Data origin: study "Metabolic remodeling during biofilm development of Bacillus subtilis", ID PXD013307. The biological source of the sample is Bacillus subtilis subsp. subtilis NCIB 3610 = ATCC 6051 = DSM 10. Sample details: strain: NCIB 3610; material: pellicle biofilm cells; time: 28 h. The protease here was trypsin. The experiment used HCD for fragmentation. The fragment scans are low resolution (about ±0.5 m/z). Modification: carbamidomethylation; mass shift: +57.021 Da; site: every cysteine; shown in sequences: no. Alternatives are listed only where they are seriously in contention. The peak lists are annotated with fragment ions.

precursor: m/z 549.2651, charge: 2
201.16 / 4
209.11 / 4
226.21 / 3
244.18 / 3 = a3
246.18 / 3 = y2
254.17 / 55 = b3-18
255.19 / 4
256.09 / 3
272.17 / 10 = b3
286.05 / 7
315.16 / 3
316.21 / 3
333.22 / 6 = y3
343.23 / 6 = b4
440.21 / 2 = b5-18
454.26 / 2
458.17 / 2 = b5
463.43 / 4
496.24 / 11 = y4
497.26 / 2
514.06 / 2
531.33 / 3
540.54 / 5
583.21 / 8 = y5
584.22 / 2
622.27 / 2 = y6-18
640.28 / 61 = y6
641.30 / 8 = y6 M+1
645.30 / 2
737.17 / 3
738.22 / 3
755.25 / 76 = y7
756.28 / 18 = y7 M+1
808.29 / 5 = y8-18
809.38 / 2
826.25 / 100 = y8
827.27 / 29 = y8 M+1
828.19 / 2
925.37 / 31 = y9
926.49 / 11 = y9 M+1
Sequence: ATVADGSYSAR - 99%
Mods: none | Calculated monoisotopic mass: 1096.5149 Da | Precursor mass error: +0.7 ppm | Bonds covered: 8 of 10 | Order not shown by the fragments: A1-T2, A10-R11